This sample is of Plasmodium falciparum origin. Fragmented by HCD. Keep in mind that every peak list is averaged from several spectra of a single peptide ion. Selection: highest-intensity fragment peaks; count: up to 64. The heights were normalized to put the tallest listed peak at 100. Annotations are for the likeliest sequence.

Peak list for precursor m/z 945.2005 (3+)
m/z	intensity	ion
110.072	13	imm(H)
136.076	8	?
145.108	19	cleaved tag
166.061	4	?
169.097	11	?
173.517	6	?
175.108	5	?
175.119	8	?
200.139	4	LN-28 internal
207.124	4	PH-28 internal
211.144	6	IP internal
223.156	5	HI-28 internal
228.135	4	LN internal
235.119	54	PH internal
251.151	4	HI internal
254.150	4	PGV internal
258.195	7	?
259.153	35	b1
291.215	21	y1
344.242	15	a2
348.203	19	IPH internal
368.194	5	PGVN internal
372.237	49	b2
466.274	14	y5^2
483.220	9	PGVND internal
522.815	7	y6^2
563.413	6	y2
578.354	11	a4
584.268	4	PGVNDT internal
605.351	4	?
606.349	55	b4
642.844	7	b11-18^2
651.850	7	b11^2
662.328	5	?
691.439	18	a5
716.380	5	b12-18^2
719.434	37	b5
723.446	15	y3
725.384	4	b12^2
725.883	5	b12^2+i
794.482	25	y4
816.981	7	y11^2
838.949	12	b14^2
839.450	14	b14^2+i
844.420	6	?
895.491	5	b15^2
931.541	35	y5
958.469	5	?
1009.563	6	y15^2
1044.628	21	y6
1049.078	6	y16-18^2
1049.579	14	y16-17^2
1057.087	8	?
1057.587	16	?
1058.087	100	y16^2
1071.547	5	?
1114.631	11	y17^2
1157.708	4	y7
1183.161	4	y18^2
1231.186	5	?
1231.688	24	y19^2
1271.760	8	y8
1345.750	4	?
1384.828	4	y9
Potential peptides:
1) (itraq4)-NIPHIPGVNDTFLNILHAC(cam)K(itraq4)K(itraq4)	0.99
Chemical formula: C120[13C]9H209N34[15N]3O32S | Bond coverage: 17 of 20 | Source protein: Inositol-3-phosphate synthase 1 (INO1, Q8I3Y8) | Location: 257-277 | Organism: Plasmodium falciparum | Residues the ladder does not order: G7-D10